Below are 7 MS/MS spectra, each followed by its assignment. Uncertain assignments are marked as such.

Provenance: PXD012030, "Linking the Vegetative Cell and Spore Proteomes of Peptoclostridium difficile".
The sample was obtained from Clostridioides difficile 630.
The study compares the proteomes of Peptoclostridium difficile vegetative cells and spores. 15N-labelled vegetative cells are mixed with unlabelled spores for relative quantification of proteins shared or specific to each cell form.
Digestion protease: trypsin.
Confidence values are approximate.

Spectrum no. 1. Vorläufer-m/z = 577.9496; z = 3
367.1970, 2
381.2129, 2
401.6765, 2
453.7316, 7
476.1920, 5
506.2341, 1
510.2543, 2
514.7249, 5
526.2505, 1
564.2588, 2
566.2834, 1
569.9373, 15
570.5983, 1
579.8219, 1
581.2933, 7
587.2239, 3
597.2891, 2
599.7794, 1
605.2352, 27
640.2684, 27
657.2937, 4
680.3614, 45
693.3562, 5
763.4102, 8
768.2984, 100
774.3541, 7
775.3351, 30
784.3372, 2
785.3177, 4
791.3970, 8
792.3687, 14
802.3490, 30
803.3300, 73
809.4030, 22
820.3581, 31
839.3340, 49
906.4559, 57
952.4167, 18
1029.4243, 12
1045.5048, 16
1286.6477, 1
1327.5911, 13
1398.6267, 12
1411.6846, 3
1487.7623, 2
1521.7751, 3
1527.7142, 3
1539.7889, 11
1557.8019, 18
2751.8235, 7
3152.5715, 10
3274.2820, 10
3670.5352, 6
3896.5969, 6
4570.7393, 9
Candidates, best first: {"RYVFDPDEISEAYK": "70%", "something unlisted": "30%"}
Ion assignments:
367.1970, 2 unknown
381.2129, 2 y3
401.6765, 2 unknown
453.7316, 7 unknown
476.1920, 5 unknown
506.2341, 1 unknown
510.2543, 2 y4
514.7249, 5 unknown
526.2505, 1 y9(2+)
564.2588, 2 unknown
566.2834, 1 unknown
569.9373, 15 unknown
570.5983, 1 unknown
579.8219, 1 unknown
581.2933, 7 unknown
587.2239, 3 unknown
597.2891, 2 y5
599.7794, 1 unknown
605.2352, 27 unknown
640.2684, 27 unknown
657.2937, 4 y11(2+)
680.3614, 45 unknown
693.3562, 5 unknown
763.4102, 8 unknown
768.2984, 100 unknown
774.3541, 7 unknown
775.3351, 30 unknown
784.3372, 2 unknown
785.3177, 4 unknown
791.3970, 8 unknown
792.3687, 14 unknown
802.3490, 30 unknown
803.3300, 73 unknown
809.4030, 22 unknown
820.3581, 31 unknown
839.3340, 49 unknown
906.4559, 57 unknown
952.4167, 18 unknown
1029.4243, 12 unknown
1045.5048, 16 unknown
1286.6477, 1 unknown
1327.5911, 13 unknown
1398.6267, 12 unknown
1411.6846, 3 unknown
1487.7623, 2 unknown
1521.7751, 3 unknown
1527.7142, 3 unknown
1539.7889, 11 unknown
1557.8019, 18 unknown
2751.8235, 7 unknown
3152.5715, 10 unknown
3274.2820, 10 unknown
3670.5352, 6 unknown
3896.5969, 6 unknown
4570.7393, 9 unknown

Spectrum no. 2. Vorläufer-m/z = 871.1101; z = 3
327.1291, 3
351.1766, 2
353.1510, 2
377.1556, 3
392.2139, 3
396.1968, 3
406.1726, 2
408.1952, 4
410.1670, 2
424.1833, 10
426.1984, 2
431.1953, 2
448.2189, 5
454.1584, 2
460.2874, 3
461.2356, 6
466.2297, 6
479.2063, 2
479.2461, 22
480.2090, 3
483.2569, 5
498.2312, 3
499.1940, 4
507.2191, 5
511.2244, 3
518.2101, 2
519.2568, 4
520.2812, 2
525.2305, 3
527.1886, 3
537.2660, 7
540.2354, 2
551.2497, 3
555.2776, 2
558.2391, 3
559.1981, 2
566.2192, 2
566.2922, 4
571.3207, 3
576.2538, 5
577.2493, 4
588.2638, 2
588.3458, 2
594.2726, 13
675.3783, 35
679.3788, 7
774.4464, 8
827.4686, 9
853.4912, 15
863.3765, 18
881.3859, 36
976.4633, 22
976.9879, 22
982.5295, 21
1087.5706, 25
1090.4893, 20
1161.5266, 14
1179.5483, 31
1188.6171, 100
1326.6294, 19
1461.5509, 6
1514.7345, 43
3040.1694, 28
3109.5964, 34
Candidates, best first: {"EGTLTAIGAVSPPGGDTSEPVSQATLR": "90%"}
Error: -2.0 ppm; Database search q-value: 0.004; Protein match: V-type ATP synthase alpha chain (atpA, Q184E7)
Ion assignments:
327.1291, 3 int. PGGD
351.1766, 2 unknown
353.1510, 2 unknown
377.1556, 3 unknown
392.2139, 3 unknown
396.1968, 3 unknown
406.1726, 2 unknown
408.1952, 4 unknown
410.1670, 2 unknown
424.1833, 10 int. PPGGD
426.1984, 2 unknown
431.1953, 2 unknown
448.2189, 5 unknown
454.1584, 2 unknown
460.2874, 3 y4
461.2356, 6 unknown
466.2297, 6 unknown
479.2063, 2 unknown
479.2461, 22 unknown
480.2090, 3 unknown
483.2569, 5 int. PVSQA
498.2312, 3 unknown
499.1940, 4 unknown
507.2191, 5 unknown
511.2244, 3 unknown
518.2101, 2 unknown
519.2568, 4 unknown
520.2812, 2 unknown
525.2305, 3 int. PPGGDT
527.1886, 3 unknown
537.2660, 7 unknown
540.2354, 2 unknown
551.2497, 3 unknown
555.2776, 2 b6-18
558.2391, 3 unknown
559.1981, 2 unknown
566.2192, 2 unknown
566.2922, 4 unknown
571.3207, 3 y5-17
576.2538, 5 unknown
577.2493, 4 unknown
588.2638, 2 unknown
588.3458, 2 y5
594.2726, 13 unknown
675.3783, 35 y6
679.3788, 7 unknown
774.4464, 8 y7
827.4686, 9 unknown
853.4912, 15 y8-18
863.3765, 18 unknown
881.3859, 36 unknown
976.4633, 22 unknown
976.9879, 22 unknown
982.5295, 21 unknown
1087.5706, 25 y10
1090.4893, 20 unknown
1161.5266, 14 unknown
1179.5483, 31 unknown
1188.6171, 100 y11
1326.6294, 19 unknown
1461.5509, 6 unknown
1514.7345, 43 y15
3040.1694, 28 unknown
3109.5964, 34 unknown

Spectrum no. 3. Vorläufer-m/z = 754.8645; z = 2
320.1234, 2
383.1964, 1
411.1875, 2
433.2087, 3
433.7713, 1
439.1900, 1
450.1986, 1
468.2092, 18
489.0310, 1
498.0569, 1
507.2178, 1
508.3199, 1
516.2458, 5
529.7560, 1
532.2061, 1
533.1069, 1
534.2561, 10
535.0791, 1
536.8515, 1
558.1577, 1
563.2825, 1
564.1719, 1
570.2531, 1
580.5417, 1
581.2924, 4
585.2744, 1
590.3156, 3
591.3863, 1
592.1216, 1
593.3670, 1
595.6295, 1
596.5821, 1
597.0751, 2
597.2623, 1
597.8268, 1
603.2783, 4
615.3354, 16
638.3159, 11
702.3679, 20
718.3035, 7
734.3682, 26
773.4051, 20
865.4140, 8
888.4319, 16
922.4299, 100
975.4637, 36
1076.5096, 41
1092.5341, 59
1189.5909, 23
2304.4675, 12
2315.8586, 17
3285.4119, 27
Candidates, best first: unknown

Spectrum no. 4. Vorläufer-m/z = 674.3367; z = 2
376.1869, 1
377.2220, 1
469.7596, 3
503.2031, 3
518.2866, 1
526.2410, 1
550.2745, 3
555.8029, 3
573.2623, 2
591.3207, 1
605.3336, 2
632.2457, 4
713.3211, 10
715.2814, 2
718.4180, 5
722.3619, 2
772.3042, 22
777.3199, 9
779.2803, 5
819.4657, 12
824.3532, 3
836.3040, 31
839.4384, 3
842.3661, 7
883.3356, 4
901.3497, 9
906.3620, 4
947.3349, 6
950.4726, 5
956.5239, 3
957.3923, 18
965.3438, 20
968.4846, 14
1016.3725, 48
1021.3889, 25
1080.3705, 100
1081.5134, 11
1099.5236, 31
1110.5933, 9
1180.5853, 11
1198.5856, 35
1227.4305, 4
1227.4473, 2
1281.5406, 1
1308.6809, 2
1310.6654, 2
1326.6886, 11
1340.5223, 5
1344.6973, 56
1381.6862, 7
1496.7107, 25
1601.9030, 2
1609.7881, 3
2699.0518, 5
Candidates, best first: no reliable match

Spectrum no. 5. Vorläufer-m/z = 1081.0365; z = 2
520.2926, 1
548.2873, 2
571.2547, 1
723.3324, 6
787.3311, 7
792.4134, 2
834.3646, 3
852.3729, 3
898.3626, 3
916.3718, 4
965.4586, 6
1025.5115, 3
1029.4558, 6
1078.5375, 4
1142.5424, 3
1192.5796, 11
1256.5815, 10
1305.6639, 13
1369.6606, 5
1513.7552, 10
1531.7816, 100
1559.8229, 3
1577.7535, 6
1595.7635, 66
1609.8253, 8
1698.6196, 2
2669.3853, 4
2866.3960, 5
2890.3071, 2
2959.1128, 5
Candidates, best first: {"FGTIFPELNLLESEM[+15.9949]YNK": "90%"}
Error: +6.3 ppm; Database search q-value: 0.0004; Protein match: Spore coat protein (CD630_23990, Q181Y3)
Ion assignments:
520.2926, 1 unknown
548.2873, 2 b5-18
571.2547, 1 y4
723.3324, 6 y6-64
787.3311, 7 y6
792.4134, 2 unknown
834.3646, 3 unknown
852.3729, 3 y7-64
898.3626, 3 y7-18
916.3718, 4 y7
965.4586, 6 y8-64
1025.5115, 3 unknown
1029.4558, 6 y8
1078.5375, 4 y9-64
1142.5424, 3 y9
1192.5796, 11 y10-64
1256.5815, 10 y10
1305.6639, 13 y11-64
1369.6606, 5 y11
1513.7552, 10 unknown
1531.7816, 100 unknown
1559.8229, 3 unknown
1577.7535, 6 y13-18
1595.7635, 66 y13
1609.8253, 8 unknown
1698.6196, 2 unknown
2669.3853, 4 unknown
2866.3960, 5 unknown
2890.3071, 2 unknown
2959.1128, 5 unknown

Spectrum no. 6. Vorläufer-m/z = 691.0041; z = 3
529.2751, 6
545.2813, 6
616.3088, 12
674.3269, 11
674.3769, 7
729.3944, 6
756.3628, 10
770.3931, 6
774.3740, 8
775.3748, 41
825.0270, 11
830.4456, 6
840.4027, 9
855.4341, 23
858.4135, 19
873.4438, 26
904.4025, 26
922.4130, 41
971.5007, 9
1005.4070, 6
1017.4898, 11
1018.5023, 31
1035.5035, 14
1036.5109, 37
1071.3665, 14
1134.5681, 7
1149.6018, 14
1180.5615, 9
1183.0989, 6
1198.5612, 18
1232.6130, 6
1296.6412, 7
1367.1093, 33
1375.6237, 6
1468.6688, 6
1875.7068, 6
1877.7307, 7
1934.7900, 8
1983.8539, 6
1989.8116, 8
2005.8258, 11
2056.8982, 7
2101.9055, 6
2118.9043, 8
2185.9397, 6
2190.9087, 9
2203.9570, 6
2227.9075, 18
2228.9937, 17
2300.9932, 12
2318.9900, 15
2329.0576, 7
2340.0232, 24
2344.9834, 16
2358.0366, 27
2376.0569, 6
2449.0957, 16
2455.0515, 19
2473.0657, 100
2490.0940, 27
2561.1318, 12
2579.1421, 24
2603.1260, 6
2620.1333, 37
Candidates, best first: {"EHHIAWVYLM[+15.9949]TEQGGQR": "90%"}
Error: +7.9 ppm; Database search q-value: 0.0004; Protein match: Desulfoferrodoxin (rbo, Q18A22)
Ion assignments:
529.2751, 6 unknown
545.2813, 6 y5
616.3088, 12 unknown
674.3269, 11 y6
674.3769, 7 unknown
729.3944, 6 unknown
756.3628, 10 b6-18
770.3931, 6 unknown
774.3740, 8 b6
775.3748, 41 y7
825.0270, 11 unknown
830.4456, 6 unknown
840.4027, 9 unknown
855.4341, 23 b7-18
858.4135, 19 y8-64
873.4438, 26 b7
904.4025, 26 y8-18
922.4130, 41 y8
971.5007, 9 y9-64
1005.4070, 6 unknown
1017.4898, 11 y9-18
1018.5023, 31 b8-18
1035.5035, 14 y9
1036.5109, 37 b8
1071.3665, 14 unknown
1134.5681, 7 y10-64
1149.6018, 14 b9
1180.5615, 9 y10-18
1183.0989, 6 unknown
1198.5612, 18 y10
1232.6130, 6 unknown
1296.6412, 7 b10
1367.1093, 33 unknown
1375.6237, 6 unknown
1468.6688, 6 unknown
1875.7068, 6 unknown
1877.7307, 7 unknown
1934.7900, 8 unknown
1983.8539, 6 unknown
1989.8116, 8 unknown
2005.8258, 11 unknown
2056.8982, 7 unknown
2101.9055, 6 unknown
2118.9043, 8 unknown
2185.9397, 6 unknown
2190.9087, 9 unknown
2203.9570, 6 unknown
2227.9075, 18 unknown
2228.9937, 17 unknown
2300.9932, 12 unknown
2318.9900, 15 unknown
2329.0576, 7 unknown
2340.0232, 24 unknown
2344.9834, 16 unknown
2358.0366, 27 unknown
2376.0569, 6 unknown
2449.0957, 16 unknown
2455.0515, 19 unknown
2473.0657, 100 unknown
2490.0940, 27 unknown
2561.1318, 12 unknown
2579.1421, 24 unknown
2603.1260, 6 unknown
2620.1333, 37 unknown

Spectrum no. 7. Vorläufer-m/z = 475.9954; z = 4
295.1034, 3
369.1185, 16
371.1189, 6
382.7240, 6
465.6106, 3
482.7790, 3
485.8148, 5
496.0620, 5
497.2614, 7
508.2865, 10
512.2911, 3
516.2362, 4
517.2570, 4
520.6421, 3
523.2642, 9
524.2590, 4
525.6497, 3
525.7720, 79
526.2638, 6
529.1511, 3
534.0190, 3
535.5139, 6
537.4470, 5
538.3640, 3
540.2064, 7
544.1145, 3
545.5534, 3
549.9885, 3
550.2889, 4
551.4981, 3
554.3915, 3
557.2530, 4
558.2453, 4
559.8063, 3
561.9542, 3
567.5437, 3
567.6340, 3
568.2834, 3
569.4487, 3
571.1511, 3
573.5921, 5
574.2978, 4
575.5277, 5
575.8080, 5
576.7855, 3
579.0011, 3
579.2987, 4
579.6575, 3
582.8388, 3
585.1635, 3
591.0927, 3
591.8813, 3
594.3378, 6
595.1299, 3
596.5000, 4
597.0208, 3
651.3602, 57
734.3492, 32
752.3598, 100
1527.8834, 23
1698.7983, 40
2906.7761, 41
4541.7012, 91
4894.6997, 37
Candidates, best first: {"LVHGTEDVGNDIGSGFRK": "90%"}
Error: +4.5 ppm; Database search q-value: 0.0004; Protein match: Lipoprotein (CD630_14860, Q18C05)
Ion assignments:
295.1034, 3 unknown
369.1185, 16 unknown
371.1189, 6 unknown
382.7240, 6 y7(2+)
465.6106, 3 unknown
482.7790, 3 unknown
485.8148, 5 unknown
496.0620, 5 unknown
497.2614, 7 y9(2+)
508.2865, 10 b5
512.2911, 3 unknown
516.2362, 4 unknown
517.2570, 4 y10-17(2+)
520.6421, 3 unknown
523.2642, 9 unknown
524.2590, 4 unknown
525.6497, 3 unknown
525.7720, 79 y10(2+)
526.2638, 6 unknown
529.1511, 3 unknown
534.0190, 3 unknown
535.5139, 6 unknown
537.4470, 5 unknown
538.3640, 3 unknown
540.2064, 7 unknown
544.1145, 3 unknown
545.5534, 3 unknown
549.9885, 3 unknown
550.2889, 4 unknown
551.4981, 3 unknown
554.3915, 3 unknown
557.2530, 4 unknown
558.2453, 4 unknown
559.8063, 3 unknown
561.9542, 3 unknown
567.5437, 3 unknown
567.6340, 3 unknown
568.2834, 3 unknown
569.4487, 3 unknown
571.1511, 3 unknown
573.5921, 5 unknown
574.2978, 4 unknown
575.5277, 5 unknown
575.8080, 5 unknown
576.7855, 3 unknown
579.0011, 3 unknown
579.2987, 4 unknown
579.6575, 3 unknown
582.8388, 3 unknown
585.1635, 3 unknown
591.0927, 3 unknown
591.8813, 3 unknown
594.3378, 6 y5
595.1299, 3 unknown
596.5000, 4 unknown
597.0208, 3 unknown
651.3602, 57 y6
734.3492, 32 b7-18
752.3598, 100 b7
1527.8834, 23 unknown
1698.7983, 40 unknown
2906.7761, 41 unknown
4541.7012, 91 unknown
4894.6997, 37 unknown